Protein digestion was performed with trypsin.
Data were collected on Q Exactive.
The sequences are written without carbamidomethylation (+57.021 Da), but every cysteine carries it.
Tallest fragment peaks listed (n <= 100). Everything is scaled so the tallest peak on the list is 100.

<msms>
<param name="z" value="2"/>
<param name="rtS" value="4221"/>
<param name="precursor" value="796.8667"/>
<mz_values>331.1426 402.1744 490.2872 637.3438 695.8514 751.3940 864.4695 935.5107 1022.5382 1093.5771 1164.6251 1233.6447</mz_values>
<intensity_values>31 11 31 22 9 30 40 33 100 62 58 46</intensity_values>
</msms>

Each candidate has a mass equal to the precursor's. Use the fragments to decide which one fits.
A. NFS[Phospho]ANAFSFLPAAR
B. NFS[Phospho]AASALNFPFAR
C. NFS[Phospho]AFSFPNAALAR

Pick B, NFS[Phospho]AASALNFPFAR. How many b and y ions match? 2 for A, 7 for B and 2 for C.

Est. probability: 0.99
Fragment ions: 637.3438 [y5], 751.3940 [y6], 864.4695 [y7], 935.5107 [y8], 1022.5382 [y9], 1093.5771 [y10], 1164.6251 [y11], 1233.6447 [y12-H3PO4], 331.1426 [b3-H3PO4], 402.1744 [b4-H3PO4]